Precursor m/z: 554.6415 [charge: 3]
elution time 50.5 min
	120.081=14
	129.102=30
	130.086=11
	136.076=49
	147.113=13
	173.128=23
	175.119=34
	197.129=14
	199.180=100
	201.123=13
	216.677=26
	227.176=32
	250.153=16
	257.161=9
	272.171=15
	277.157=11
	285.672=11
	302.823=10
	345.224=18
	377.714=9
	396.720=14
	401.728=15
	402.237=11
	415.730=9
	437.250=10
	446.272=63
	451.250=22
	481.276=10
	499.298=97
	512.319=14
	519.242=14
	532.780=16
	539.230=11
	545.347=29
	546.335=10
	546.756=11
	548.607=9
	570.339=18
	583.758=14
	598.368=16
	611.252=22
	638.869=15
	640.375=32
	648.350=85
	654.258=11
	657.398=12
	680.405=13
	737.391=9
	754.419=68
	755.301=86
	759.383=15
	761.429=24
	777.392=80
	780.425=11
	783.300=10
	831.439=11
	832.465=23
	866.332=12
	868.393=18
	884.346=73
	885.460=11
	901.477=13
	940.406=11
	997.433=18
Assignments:
y1+ 175.119
y4+ 499.298
y4++ 250.153
y5+ 598.368
y6+ 761.429
y7+ 832.465
b5+ 570.339
b5++ 285.672
b7++ 415.730
b8++ 451.250
b9++ 532.780
b5-NH3++ 277.157
immonium Y 136.076
Peptide: KGRLDPYAYVPLNR
Estimated confidence: 90%
Modifications: none | Elemental formula: C76H120N22O20 | Mass error: -1.4 ppm | Share of listed intensity explained: 22% | Backbone bonds with an ion: 6 of 13 | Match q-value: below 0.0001 | From protein: RRP12-like protein (Rrp12, Q6P5B0) | Location: 1242-1255 | Protein's organism: Mus musculus | Order not fixed by the main ion series: K1-D5, P6-Y7, P11-N13

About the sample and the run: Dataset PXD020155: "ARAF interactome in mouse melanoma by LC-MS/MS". The material is from Mus musculus. The digesting enzyme was trypsin. These are HCD spectra acquired on Q Exactive HF-X.